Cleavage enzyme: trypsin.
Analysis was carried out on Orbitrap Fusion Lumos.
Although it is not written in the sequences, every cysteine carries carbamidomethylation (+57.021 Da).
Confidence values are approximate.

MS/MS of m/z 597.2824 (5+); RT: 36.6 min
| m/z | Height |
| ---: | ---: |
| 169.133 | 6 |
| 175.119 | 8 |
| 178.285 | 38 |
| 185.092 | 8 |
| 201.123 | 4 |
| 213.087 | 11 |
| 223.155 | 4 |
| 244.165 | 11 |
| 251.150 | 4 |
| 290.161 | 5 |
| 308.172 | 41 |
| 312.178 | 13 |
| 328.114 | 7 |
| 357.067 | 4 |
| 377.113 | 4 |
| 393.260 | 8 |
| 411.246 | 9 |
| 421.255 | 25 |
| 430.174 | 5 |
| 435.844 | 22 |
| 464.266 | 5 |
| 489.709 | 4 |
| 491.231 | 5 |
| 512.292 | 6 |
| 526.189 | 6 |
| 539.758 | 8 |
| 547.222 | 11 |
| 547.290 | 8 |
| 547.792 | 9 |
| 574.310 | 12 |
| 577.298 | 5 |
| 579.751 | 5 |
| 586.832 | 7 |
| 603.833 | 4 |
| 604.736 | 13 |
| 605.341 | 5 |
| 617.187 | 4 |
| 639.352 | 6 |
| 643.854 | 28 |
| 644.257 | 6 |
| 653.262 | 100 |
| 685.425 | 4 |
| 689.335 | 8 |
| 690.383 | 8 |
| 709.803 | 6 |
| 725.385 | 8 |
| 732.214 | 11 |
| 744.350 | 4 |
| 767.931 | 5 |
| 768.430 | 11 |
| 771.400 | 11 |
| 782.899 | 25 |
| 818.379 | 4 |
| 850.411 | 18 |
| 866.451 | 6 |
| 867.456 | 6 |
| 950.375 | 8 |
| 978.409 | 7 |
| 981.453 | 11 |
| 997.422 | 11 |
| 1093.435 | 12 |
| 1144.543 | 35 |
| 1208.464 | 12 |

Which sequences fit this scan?
- GLHIPAVTHVFNYDLPDDCEDYVHR, 0.99

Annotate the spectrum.
ion	m/z
y10++	653.26
b3+	308.17
b12++	643.85
b14++	782.90
b4+	421.26
y10+++	435.84
y9++	604.74
y2+	312.18
y8+	1093.44
y9+	1208.46
y4+	574.31
int. PDDCED	732.21
y8++	547.22
int. PD	213.09
y3+	411.25
int. PD-CO	185.09
y5+	689.34
b13++	725.39
y1+	175.12
a4+	393.26
int. PDD	328.11
b11++	586.83
y7+	978.41
y11++	709.80
y10-H2O++	644.26
b3-H2O+	290.16
int. PAVTHV	605.34
y6+	818.38
int. LH	251.15
int. VT	201.12
y7++	489.71
int. LH-CO	223.16
int. PDDCE	617.19